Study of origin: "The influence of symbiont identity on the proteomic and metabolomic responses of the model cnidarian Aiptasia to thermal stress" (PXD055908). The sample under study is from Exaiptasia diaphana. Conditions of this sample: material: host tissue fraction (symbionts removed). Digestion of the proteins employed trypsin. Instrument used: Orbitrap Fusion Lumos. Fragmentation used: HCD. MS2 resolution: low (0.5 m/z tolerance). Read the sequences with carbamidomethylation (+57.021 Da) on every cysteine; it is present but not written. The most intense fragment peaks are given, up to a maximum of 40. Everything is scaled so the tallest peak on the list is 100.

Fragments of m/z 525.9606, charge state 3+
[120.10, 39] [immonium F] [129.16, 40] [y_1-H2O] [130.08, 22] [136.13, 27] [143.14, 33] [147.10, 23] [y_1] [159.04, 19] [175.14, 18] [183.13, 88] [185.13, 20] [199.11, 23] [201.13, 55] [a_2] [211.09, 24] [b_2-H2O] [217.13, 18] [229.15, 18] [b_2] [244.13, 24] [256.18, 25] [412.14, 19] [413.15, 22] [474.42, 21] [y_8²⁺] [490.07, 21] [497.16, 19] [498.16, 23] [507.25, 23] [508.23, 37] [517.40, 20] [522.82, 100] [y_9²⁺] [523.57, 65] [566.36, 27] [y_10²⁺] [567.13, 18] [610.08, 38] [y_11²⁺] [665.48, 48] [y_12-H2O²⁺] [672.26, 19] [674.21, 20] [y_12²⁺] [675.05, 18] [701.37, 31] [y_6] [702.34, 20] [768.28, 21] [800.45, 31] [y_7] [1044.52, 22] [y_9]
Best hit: EVESSPFVEALLKK (prob. 99%)
Chemical formula: C72H118N16O23
Theoretical neutral mass: 1574.8556 Da
Intensity explained: 45%
Backbone bonds with an ion: 8 of 13
Precursor neutral mass: 1574.860 Da